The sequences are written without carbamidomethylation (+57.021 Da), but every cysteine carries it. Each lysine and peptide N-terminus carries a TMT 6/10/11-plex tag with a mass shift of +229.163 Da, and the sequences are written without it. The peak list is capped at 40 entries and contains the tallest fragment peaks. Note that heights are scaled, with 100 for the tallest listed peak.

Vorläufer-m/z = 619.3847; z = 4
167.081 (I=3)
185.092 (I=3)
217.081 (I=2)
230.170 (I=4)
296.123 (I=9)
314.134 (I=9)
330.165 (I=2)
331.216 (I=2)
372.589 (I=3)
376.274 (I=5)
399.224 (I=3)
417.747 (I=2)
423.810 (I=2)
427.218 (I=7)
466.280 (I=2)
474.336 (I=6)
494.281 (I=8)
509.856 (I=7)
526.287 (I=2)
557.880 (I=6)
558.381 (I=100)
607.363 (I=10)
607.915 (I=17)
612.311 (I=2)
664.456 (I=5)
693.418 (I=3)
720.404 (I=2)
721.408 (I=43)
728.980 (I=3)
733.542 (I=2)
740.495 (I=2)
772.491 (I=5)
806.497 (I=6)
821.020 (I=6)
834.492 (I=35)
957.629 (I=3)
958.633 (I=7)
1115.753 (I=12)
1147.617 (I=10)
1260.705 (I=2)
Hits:
  TYLNLPSEIVPATLKK | 99%
Theoretical neutral mass: 2473.5128 Da | Mass error: -1.3 ppm | Matched intensity: 91% | Bonds covered: 14 of 15 | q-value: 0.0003 | Protein: Small ribosomal subunit protein eS10y (RPS10B, Q9FFS8) | Location: 79-94 | Precursor neutral mass: 2473.510 Da
Matched peaks: 167.081: int PS-H2O, 185.092: int PS, 217.081: int SE, 230.170: cleaved tag, 296.123: int PSE-H2O, 314.134: int PSE, 330.165: int SEI, 331.216: b1, 372.589: y6+++, 376.274: y1, 423.810: y3++, 427.218: int LPSE, 474.336: y4++, 494.281: b2, 509.856: y5++, 526.287: int PSEIV, 558.381: y6++, 607.363: b3, 607.915: y7++, 664.456: y8++, 721.408: b4, 728.980: y9++, 772.491: y10++, 806.497: a5, 821.020: y11++, 834.492: b5, 1115.753: y6, 1147.617: b8, 1260.705: b9

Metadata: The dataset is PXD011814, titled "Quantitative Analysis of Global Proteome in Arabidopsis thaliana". The material is from Arabidopsis thaliana. Sample conditions: material: seedling. Digestion enzyme: trypsin. The fragmentation method was HCD, and the measurements were made on Q Exactive.